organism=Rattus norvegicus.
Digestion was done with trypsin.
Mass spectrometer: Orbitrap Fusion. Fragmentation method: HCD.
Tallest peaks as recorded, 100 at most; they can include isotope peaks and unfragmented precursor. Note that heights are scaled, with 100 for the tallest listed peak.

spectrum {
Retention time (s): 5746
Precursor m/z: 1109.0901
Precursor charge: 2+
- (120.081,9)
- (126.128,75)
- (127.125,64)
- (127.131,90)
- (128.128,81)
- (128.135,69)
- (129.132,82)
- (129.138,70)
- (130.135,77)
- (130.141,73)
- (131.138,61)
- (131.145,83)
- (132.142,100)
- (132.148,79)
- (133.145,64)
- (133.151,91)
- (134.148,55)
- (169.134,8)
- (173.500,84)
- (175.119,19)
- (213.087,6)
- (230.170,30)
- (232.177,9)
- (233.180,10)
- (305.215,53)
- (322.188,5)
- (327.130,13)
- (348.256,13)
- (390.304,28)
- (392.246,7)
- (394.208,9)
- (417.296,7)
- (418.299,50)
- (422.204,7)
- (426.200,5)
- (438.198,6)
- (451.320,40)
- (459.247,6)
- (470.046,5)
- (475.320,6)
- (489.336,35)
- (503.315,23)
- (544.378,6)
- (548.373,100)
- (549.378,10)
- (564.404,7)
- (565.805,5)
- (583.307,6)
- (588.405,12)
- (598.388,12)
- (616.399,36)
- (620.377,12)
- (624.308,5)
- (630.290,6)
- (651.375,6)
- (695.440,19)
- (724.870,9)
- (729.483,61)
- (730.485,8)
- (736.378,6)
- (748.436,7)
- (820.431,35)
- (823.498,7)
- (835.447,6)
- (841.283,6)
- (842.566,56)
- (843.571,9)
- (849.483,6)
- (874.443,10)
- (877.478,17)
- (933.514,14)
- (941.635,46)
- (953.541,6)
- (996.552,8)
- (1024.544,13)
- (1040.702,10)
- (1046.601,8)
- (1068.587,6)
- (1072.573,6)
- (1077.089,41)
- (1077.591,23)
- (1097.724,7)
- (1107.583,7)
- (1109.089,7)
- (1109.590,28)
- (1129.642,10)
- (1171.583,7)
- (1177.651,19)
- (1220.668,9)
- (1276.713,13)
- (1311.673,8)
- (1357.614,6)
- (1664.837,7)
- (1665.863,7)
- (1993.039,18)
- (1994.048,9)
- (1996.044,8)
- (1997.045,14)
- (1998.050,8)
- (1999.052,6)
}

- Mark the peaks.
  175.119 y1, 322.188 y2, 624.308 y6, 820.431 y8, 933.514 y9, 1046.601 y10, 418.299 b1, 489.336 b2, 620.377 b3, 748.436 b4, 877.478 b5, 1024.544 b6, 1171.583 b7, 1129.642 y11-CH4SO, 1276.713 y12-CH4SO, 1107.583 b7-CH4SO, 1220.668 b8-CH4SO, 390.304 a1, 849.483 a5, 996.552 a6, 1077.089 p-CH4SO^2+, 1109.089 p^2+, 120.081 Imm-F, 305.215 tag ion, 126.128 tag reporter, 127.125 tag reporter, 127.131 tag reporter, 128.128 tag reporter, 128.135 tag reporter, 129.132 tag reporter, 129.138 tag reporter, 130.135 tag reporter, 130.141 tag reporter, 131.138 tag reporter, 131.145 tag reporter, 132.142 tag reporter, 132.148 tag reporter, 133.145 tag reporter, 133.151 tag reporter, 134.148 tag reporter, 1077.591 p-CH4SO^2+ 13C

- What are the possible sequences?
  (tmtpro)-LAMQEFM(ox)ILPVGASSFR, 0.99

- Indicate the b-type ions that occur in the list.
  b1, b2, b3, b4, b5, b6 and b7.

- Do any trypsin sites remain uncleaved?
  None were missed.

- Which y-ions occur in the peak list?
  y1, y2, y6, y8, y9 and y10.

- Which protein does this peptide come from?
  Alpha-enolase (Eno1, P04764), residues 163 to 179 (not unique: other genes encoding it, 4).